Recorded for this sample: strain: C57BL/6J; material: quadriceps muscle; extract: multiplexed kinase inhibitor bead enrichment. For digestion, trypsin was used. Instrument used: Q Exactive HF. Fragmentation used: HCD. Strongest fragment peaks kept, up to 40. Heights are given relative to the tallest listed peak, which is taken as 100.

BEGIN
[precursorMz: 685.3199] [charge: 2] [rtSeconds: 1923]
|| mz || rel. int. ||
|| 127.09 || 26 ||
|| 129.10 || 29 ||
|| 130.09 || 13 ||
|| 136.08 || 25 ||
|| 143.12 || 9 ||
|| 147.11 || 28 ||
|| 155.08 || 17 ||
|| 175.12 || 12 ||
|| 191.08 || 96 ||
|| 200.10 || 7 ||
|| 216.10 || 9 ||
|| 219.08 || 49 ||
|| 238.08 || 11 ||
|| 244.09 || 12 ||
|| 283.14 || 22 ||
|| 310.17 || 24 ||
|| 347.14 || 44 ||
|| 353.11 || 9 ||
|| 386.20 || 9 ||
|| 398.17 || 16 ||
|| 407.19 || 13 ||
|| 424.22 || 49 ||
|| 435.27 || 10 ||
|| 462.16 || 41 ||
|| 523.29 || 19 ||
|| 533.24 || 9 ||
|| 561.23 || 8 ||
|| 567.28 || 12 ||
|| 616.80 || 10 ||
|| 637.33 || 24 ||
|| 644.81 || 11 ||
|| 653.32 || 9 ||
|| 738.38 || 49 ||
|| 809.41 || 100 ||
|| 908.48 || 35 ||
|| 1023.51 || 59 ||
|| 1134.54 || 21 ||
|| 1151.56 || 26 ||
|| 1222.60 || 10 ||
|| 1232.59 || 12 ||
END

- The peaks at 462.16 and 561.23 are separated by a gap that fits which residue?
  That is a gap of 99.07, so it matches valine (V) (residue mass 99.07).

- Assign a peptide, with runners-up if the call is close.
  M(ox)AQDVATNVNYK (confidence 99%)

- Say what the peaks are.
  129.10 -> y1-H2O, 130.09 -> y1-NH3, 136.08 -> imm(Y), 147.11 -> y1, 155.08 -> b2-CH4SO, 191.08 -> a2, 200.10 -> int AQ, 216.10 -> int TN, 219.08 -> b2, 244.09 -> int QD, 283.14 -> b3-CH4SO, 310.17 -> y2, 347.14 -> b3, 386.20 -> int VATN, 398.17 -> b4-CH4SO, 407.19 -> y3-NH3, 424.22 -> y3, 462.16 -> b4, 523.29 -> y4, 533.24 -> a5, 561.23 -> b5, 567.28 -> y10-H2O 2+, 637.33 -> y5, 653.32 -> precursor-CH4SO 2+, 738.38 -> y6, 809.41 -> y7, 908.48 -> y8, 1023.51 -> y9, 1134.54 -> y10-NH3, 1151.56 -> y10, 1222.60 -> y11

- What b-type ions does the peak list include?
  b2, b3, b4 and b5.

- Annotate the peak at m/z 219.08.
  m/z 219.08 represents b2, namely the first 2 residues (MA), charge 1+.

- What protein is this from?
  Nebulin (Neb, A0A571BF58), residues 1390 to 1401.